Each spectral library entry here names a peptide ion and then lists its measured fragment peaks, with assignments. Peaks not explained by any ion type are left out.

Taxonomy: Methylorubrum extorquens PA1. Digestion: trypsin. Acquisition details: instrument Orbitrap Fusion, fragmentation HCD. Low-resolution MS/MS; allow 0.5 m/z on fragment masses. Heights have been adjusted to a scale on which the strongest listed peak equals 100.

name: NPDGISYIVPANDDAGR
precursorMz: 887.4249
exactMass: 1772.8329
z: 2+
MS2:
[212.2, 10] "b2"
[309.3, 12] "b3-H2O"
[367.2, 9] "b4-NH3"
[384.1, 41] "b4"
[469.4, 19] "a5"
[480.4, 19] "b5-NH3"
[497.3, 21] "b5"
[584.4, 9] "b6"
[729.4, 10] "b7-H2O"
[815.6, 100] "y8"
[816.6, 13] "y8 13C"
[830.5, 7] "y16++"
[842.5, 7] "b8-H2O"
[860.5, 22] "b8"
[878.8, 8] "precursor-H2O++"
[914.5, 50] "y9"
[915.3, 10] "y9 13C"
[1027.6, 25] "y10"
[1190.7, 12] "y11"
[1191.8, 10] "y11 13C"
[1259.7, 7] "y12-H2O"
[1277.7, 36] "y12"
[1278.7, 14] "y12 13C"
[1390.8, 9] "y13"
Estimated confidence: very strong

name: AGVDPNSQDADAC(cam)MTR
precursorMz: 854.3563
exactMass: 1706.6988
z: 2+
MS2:
[129.2, 4] "b2"
[276.2, 9] "y2"
[343.2, 17] "b4"
[407.3, 4] "y3"
[536.3, 4] "b6-H2O"
[554.5, 5] "b6"
[567.3, 11] "y4"
[638.5, 15] "y5"
[641.5, 3] "b7"
[674.7, 23] "y12-H2O++"
[683.4, 100] "y12++"
[741.1, 25] "y13++"
[753.5, 14] "y6"
[769.5, 4] "b8"
[824.5, 10] "y7"
[939.5, 19] "y8"
[940.5, 5] "y8 13C"
[1067.5, 6] "y9"
[1154.6, 16] "y10"
[1155.5, 4] "y10 13C"
[1268.7, 8] "y11"
[1365.7, 15] "y12"
Estimated confidence: very strong

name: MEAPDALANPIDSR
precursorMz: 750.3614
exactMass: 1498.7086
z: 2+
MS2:
[175.0, 11] "y1"
[233.2, 17] "a2"
[261.1, 60] "b2"
[314.2, 7] "b3-H2O"
[332.2, 37] "b3"
[377.4, 6] "y3"
[443.6, 6] "y8++"
[569.6, 7] "y5-H2O"
[585.1, 100] "y11++"
[587.5, 76] "y5"
[615.5, 52] "b6"
[616.6, 16] "b6 13C"
[620.5, 46] "y12++"
[683.5, 8] "y6-H2O"
[701.4, 51] "y6"
[702.6, 8] "y6 13C"
[728.4, 7] "b7"
[741.7, 7] "precursor-H2O++"
[772.6, 52] "y7"
[773.5, 8] "y7 13C"
[885.7, 21] "y8"
[956.7, 11] "y9"
[1071.7, 11] "y10"
[1168.7, 18] "y11"
[1169.7, 6] "y11 13C"
[1239.9, 11] "y12"
Estimated confidence: very strong